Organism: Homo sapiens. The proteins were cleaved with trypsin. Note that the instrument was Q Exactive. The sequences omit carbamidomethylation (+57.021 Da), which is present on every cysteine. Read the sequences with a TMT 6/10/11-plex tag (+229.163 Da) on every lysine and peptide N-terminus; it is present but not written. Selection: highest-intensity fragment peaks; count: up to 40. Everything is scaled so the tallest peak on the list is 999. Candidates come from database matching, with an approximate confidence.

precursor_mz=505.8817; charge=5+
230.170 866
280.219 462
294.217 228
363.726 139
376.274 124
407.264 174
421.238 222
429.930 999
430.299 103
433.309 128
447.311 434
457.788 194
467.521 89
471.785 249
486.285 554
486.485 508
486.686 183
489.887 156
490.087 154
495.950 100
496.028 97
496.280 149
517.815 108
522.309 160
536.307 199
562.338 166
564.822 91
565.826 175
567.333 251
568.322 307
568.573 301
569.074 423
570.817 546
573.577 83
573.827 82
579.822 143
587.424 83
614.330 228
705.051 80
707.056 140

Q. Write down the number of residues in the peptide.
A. A total of 13 residues.

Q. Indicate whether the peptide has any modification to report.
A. Yes, it has phosphorylation on S6.

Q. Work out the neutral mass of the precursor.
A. The m/z less the proton mass (1.00728), all multiplied by 5, is 2524.372 Da.

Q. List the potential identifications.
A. KPEEES(ph)PRKDDAK (confidence 0.99)

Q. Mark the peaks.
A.
* 376.27 = y1
* 447.31 = y2
* 562.34 = y3
* 517.82 = y5²⁺
* 429.93 = y7³⁺
* 587.42 = b1
* 294.22 = b1²⁺
* 407.26 = b3²⁺
* 471.79 = b4²⁺
* 536.31 = b5²⁺
* 570.82 = b6-H3PO4²⁺
* 486.29 = precursor-H3PO4⁵⁺
* 230.17 = cleaved tag
* 486.49 = precursor-H3PO4⁵⁺ 13C
* 486.69 = precursor-H3PO4⁵⁺ 13C2

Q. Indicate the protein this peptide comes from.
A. Nuclear autoantigenic sperm protein (NASP, P49321), residues 721 to 733.

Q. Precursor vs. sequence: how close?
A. The deviation from the calculated m/z of 505.8815 is +0.5 ppm.

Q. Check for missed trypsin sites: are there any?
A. 2, on the C-terminal side of R8 and K9.